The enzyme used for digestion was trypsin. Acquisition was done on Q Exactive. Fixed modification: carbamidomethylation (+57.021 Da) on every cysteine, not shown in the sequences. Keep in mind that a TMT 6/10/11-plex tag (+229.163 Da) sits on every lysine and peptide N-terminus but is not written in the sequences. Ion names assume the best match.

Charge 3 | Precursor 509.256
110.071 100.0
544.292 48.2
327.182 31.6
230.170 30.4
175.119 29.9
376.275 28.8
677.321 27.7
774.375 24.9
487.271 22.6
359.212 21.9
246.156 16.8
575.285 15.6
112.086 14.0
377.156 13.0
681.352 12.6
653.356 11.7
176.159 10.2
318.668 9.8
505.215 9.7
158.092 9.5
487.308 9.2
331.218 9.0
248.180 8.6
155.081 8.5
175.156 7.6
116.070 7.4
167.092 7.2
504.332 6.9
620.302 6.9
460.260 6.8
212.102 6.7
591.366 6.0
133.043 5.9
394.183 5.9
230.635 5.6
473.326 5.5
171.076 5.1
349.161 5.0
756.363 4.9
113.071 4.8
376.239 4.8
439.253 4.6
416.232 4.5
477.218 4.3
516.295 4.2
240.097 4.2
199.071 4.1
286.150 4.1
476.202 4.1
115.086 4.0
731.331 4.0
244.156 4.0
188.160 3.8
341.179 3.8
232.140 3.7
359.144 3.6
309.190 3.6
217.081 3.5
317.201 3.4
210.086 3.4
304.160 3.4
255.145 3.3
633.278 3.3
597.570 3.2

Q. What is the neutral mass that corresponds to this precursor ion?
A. 1524.746 Da, where the mass equals 3 times (m/z − 1.00728).

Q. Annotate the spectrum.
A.
| m/z | ion |
|---|---|
| 175.119 | y1 +R |
| 246.156 | y2 +A |
| 620.302 | y6 |
| 677.321 | y7 +G |
| 774.375 | y8 +P |
| 359.212 | b1 +E |
| 487.271 | b2 +Q |
| 544.292 | b3 +G |
| 681.352 | b4 +H |
| 341.179 | b4²⁺ |
| 158.092 | y1-NH3 |
| 756.363 | y8-H2O |
| 331.218 | a1 |
| 516.295 | a3 |
| 653.356 | a4 |
| 155.081 | int. PG |
| 199.071 | int. SQ[+0.9840]-H2O |
| 212.102 | int. PGG |
| 217.081 | int. SQ[+0.9840] |
| 394.183 | int. QGHA |
| 110.071 | Imm-H |
| 112.086 | Imm-R-NH3 |
| 230.170 | tag ion |

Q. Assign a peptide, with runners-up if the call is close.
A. {"EQGHAPGGTSQ[+0.9840]AR": "95%"}

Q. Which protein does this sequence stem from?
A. Insulin-like growth factor 2 mRNA-binding protein 2 (IGF2BP2, Q9Y6M1), residues 178 to 190.